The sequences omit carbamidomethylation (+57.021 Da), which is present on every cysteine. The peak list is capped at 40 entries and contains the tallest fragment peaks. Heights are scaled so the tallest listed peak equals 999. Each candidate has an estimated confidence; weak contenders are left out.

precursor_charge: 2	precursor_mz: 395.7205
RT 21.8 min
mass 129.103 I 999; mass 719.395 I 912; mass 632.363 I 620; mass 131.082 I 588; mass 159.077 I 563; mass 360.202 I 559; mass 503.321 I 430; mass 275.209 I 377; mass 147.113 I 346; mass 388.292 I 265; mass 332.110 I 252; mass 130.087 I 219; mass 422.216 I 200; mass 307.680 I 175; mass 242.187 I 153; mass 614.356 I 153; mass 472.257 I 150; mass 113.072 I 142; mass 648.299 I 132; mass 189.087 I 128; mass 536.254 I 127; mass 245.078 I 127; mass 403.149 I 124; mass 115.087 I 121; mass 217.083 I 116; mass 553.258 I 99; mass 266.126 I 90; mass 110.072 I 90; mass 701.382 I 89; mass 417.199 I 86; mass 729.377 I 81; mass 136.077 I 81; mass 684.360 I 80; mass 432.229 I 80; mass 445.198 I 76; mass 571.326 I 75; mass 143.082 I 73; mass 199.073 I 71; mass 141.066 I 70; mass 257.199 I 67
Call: ASEDIKK
Match confidence: confident
PTMs: none
Formula: C33H59N9O13
Intensity explained: 81%
Cleavages seen: 6 of 6
Observed mass: 789.426 Da
Residues whose order the peaks leave open: none
Identified fragments:
ion	m/z
y1-H2O	129.103
y1-NH3	130.087
a2	131.082
b2-H2O	141.066
y1	147.113
b2	159.077
internal SE-CO	189.087
internal SE-H2O	199.073
internal SE	217.083
internal IK	242.187
internal ED	245.078
y2-H2O	257.199
y2	275.209
y5-H2O 2+	307.680
internal SED	332.110
y6 2+	360.202
y3	388.292
b4	403.149
y4	503.321
y5-H2O	614.356
y5	632.363
y6-H2O	701.382
y6	719.395

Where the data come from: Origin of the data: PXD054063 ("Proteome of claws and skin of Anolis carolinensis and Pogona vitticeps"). The study covers Anolis carolinensis and Pogona vitticeps. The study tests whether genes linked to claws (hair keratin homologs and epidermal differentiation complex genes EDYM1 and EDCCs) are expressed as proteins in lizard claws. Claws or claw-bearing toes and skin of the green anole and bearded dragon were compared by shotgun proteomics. Sample details: material: back skin. Proteins were cut into peptides with trypsin. The instrument was Orbitrap Exploris 480, and the fragmentation method was HCD.